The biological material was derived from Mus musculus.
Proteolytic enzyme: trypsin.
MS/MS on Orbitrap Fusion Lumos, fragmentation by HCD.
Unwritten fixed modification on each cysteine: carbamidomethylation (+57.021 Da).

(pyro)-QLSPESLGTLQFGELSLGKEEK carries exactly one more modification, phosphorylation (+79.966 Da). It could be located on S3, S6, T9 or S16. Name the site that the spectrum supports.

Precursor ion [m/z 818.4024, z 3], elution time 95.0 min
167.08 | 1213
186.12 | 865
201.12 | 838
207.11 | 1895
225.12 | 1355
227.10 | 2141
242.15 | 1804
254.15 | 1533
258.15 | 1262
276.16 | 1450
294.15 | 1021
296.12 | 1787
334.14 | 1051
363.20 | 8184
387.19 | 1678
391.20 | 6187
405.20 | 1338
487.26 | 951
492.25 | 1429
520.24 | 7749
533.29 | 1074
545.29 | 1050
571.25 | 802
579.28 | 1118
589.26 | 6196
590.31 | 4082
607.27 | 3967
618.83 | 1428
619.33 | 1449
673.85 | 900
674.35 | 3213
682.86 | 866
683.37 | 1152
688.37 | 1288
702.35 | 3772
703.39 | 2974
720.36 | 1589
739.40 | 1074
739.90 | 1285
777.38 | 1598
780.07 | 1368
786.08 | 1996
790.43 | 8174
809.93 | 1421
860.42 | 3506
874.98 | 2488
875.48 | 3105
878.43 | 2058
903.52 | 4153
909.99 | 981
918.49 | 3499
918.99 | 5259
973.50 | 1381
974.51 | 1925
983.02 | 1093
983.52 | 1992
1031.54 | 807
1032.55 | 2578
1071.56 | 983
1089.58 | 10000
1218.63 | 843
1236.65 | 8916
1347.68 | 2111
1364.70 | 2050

For y17++ at 918.49, y18++ at 983.02 and y19++ at 1031.54, S3 gives a match and placement on S6 gives none. Evidence: y16++ at 874.98, y17++ at 918.49 and y18++ at 983.02. Fits S3. Does not fit T9. On the basis of y7 at 790.43, y10 at 1089.58 and y11 at 1236.65, the site that fits is S3, not S16. The answer is S3, corresponding to (pyro)-QLS(ph)PESLGTLQFGELSLGKEEK.

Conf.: 99%
Annotated peaks: 276.16 = y2, 405.20 = y3, 533.29 = y4, 590.31 = y5, 790.43 = y7, 903.52 = y8, 1032.55 = y9, 1089.58 = y10, 545.29 = y10++, 1236.65 = y11, 618.83 = y11++, 1364.70 = y12, 682.86 = y12++, 739.40 = y13++, 874.98 = y16++, 918.49 = y17++, 983.02 = y18++, 1031.54 = y19++, 225.12 = b2, 258.15 = y2-H2O, 387.19 = y3-H2O, 1071.56 = y10-H2O, 1218.63 = y11-H2O, 1347.68 = y12-NH3, 673.85 = y12-H2O++, 674.35 = y12-NH3++, 809.93 = y15-NH3++, 974.51 = y18-NH3++, 207.11 = b2-H2O, 294.15 = b3-H3PO4, 391.20 = b4-H3PO4, 520.24 = b5-H3PO4, 607.27 = b6-H3PO4, 720.36 = b7-H3PO4, 777.38 = b8-H3PO4, 878.43 = b9-H3PO4, 186.12 = int(GK), 201.12 = int(SL), 227.10 = int(PE), 242.15 = int(LQ), 334.14 = int(FGE), 619.33 = y11++ isotope, 683.37 = y12++ isotope, 739.90 = y13++ isotope, 875.48 = y16++ isotope, 918.99 = y17++ isotope, 983.52 = y18++ isotope